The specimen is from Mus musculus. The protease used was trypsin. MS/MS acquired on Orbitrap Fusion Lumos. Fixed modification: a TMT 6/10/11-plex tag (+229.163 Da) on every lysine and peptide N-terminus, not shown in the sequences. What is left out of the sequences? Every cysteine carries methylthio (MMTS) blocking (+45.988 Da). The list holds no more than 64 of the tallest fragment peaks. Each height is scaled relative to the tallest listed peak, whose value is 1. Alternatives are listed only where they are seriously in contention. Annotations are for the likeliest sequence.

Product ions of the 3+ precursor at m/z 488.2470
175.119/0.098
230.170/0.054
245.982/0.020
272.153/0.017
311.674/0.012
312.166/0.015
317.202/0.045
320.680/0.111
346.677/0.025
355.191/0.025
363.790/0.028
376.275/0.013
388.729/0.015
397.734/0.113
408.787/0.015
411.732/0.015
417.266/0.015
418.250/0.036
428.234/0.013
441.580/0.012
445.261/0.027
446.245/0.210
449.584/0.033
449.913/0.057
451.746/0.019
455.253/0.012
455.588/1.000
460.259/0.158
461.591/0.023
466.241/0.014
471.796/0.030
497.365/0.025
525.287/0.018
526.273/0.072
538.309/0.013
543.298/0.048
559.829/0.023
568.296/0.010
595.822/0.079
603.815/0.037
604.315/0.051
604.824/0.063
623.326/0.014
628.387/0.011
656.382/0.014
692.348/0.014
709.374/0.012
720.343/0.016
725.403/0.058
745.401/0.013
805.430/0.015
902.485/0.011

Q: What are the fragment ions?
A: y(1) (175.12); y(4)++ (272.15); y(5)++ (320.68); b(1) (317.20); b(2) (446.25); b(3) (543.30); b(4) (656.38); y(4)-NH3 (526.27); y(5)-NH3 (623.33); y(5)-H2O++ (311.67); y(5)-NH3++ (312.17); y(6)-H3PO4 (709.37); y(6)-H3PO4++ (355.19); y(7)-H3PO4++ (411.73); y(8)-H3PO4++ (460.26); b(2)-H2O (428.23); b(3)-H2O (525.29); b(5)-H3PO4 (725.40); b(8)-H3PO4++ (538.31); b(9)-H3PO4++ (595.82); a(2) (418.25); a(4) (628.39); precursor-H3PO4+++ (455.59); int. PPRD (466.24); whole tag (230.17)

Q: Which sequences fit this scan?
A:
  SEPIS[Phospho]PPRDR: high

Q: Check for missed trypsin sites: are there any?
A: 1 (after R8).